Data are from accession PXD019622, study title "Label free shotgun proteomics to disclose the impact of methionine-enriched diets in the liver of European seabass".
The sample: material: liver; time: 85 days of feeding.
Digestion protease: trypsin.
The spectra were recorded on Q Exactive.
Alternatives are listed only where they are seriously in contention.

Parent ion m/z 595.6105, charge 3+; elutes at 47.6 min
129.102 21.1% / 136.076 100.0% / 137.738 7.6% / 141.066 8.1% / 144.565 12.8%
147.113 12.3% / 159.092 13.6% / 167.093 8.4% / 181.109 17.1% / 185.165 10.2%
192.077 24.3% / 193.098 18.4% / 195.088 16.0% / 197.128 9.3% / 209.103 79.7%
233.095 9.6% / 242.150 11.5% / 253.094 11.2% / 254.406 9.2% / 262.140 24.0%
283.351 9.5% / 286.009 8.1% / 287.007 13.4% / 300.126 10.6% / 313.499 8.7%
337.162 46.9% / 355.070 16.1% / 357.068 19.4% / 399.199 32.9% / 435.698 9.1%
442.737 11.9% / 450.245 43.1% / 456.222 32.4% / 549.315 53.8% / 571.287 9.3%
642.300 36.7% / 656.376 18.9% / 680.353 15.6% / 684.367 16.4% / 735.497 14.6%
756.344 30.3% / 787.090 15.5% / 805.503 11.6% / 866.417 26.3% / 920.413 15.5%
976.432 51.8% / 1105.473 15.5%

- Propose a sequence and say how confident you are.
  #1 AHQLVMEGYNWGHDK 0.99

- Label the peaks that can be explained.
  y1-18 129.102
immonium Y 136.076
y1 147.113
immonium W 159.092
GH-28 internal 167.093
a2 181.109
GH internal 195.088
b2 209.103
QL internal 242.150
HD internal 253.094
y2 262.140
b3 337.162
y3 399.199
b4 450.245
y4 456.222
b5 549.315
y5 642.300
b6 680.353
y6 756.344
b8 866.417
y8 976.432
y9 1105.473

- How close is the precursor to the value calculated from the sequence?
  The theoretical value, m/z 595.6106, yields a relative error of -0.2 ppm.

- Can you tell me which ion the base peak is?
  m/z 136.076 represents immonium Y, namely the immonium ion of tyrosine.

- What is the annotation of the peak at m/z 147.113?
  The m/z 147.113 peak is y1, meaning the last residue (K), charge 1+.

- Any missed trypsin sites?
  Missed cleavages: none.